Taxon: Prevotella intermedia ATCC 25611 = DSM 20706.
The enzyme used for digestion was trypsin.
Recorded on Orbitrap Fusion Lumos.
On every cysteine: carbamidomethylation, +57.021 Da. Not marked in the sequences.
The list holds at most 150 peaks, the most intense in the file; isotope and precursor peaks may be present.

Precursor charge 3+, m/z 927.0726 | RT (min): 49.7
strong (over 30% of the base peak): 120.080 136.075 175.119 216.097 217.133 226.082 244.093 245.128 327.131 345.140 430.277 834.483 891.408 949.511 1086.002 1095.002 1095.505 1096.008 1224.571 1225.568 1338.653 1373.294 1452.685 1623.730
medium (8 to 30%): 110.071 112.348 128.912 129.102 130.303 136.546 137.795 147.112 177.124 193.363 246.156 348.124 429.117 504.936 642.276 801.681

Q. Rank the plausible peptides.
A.
* NETMDPFYGTGNDICDDFKEALAR (0.99)

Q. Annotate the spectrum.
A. {"120.080": "immonium F", "136.075": "immonium Y", "175.119": "y1", "216.097": "a2", "217.133": "int PF-CO", "226.082": "b2-H2O", "244.093": "b2", "245.128": "int PF", "246.156": "y2", "327.131": "b3-H2O", "345.140": "b3", "348.124": "int TMD", "430.277": "y4", "834.483": "y7", "891.408": "y16^2+", "949.511": "y8", "1086.002": "y19-H2O^2+", "1095.002": "y19^2+", "1095.505": "y19^2+ M+1", "1096.008": "y19^2+ M+2", "1224.571": "y10", "1225.568": "y10 M+1", "1452.685": "y12", "1623.730": "y14"}

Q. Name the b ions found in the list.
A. b2 and b3.

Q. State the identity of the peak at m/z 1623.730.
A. Peak at m/z 1623.730, assigned y14: the last 14 residues (GNDICDDFKEALAR), charge 1+.

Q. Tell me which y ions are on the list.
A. y1, y2, y4, y7, y8, y10, y12, y14, y16 and y19.

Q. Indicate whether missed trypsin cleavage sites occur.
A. 1: after K19.